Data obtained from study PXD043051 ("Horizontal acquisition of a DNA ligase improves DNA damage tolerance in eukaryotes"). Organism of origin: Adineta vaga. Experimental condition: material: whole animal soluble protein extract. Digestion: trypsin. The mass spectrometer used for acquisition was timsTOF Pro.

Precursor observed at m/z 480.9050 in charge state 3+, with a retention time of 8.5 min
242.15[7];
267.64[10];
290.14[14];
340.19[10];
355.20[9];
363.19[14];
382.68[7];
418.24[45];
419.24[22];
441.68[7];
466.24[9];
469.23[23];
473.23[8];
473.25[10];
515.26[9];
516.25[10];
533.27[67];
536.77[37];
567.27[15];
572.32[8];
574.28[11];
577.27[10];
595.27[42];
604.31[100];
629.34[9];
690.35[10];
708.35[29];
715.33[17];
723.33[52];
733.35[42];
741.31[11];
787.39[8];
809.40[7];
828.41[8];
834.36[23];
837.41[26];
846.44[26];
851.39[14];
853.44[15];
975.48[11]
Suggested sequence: [Glu->pyro-Glu]-EEKPELEADKDR (more likely than not)
Neutral mass: 1439.693 Da
Interpreted peaks: 290.14 is y2, 340.19 is int(PEL), 418.24 is y3, 466.24 is b4, 469.23 is int(PELE), 515.26 is y4-H2O, 516.25 is y4-NH3, 533.27 is y4, 536.77 is y9^2, 567.27 is b10-H2O^2, 577.27 is b5-H2O, 595.27 is b5, 604.31 is y5, 690.35 is b6-H2O, 708.35 is b6, 715.33 is y6-H2O, 733.35 is y6, 809.40 is a7, 828.41 is y7-H2O, 837.41 is b7, 846.44 is y7, 975.48 is y8